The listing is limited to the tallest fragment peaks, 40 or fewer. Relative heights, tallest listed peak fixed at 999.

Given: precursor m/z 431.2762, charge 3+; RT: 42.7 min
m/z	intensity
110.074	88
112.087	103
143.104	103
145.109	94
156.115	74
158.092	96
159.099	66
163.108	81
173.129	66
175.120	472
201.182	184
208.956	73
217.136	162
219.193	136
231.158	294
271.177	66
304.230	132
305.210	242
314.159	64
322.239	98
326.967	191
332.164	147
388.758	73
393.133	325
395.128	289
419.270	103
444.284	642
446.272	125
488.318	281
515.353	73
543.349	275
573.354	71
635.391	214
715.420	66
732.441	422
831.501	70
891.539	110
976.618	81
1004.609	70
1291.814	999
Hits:
1) [iTRAQ8plex]-RVPFSLLR	99%
Modified residues: an iTRAQ 8-plex tag on the N-terminus; Molecular formula: C53[13C]7H102N17[15N]O13; Theoretical neutral mass: 1290.8079 Da; Error: -0.9 ppm; Matched intensity: 53%; Backbone bonds with an ion: 7 of 7; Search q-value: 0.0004; Source protein: Heat shock protein beta-1 (HSPB1, P04792); Protein's organism: Homo sapiens; Measured neutral mass: 1290.807 Da; Order taken from the database: none
Labelled peaks:
110.074	88	none
112.087	103	Imm-R-NH3
143.104	103	none
145.109	94	none
156.115	74	none
158.092	96	y1-NH3
159.099	66	none
163.108	81	none
173.129	66	none
175.120	472	y1
201.182	184	none
208.956	73	none
217.136	162	none
219.193	136	none
231.158	294	b1++
271.177	66	y2-NH3
304.230	132	none
305.210	242	intact tag
314.159	64	none
322.239	98	none
326.967	191	none
332.164	147	none
388.758	73	none
393.133	325	none
395.128	289	none
419.270	103	none
444.284	642	none
446.272	125	b5++
488.318	281	y4
515.353	73	none
543.349	275	b2-NH3
573.354	71	none
635.391	214	y5
715.420	66	y6-NH3
732.441	422	y6
831.501	70	y7
891.539	110	b5
976.618	81	none
1004.609	70	b6
1291.814	999	p

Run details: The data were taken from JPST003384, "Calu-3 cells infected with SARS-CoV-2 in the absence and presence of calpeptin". The biological source of the sample is Homo sapiens. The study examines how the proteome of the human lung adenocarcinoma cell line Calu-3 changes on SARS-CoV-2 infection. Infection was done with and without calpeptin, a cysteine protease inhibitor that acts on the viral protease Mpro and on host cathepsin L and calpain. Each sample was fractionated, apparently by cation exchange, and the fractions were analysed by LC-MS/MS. Conditions of this sample: strain: Calu-3; material: cells. enzyme=trypsin. Spectra were acquired on TripleTOF 5600.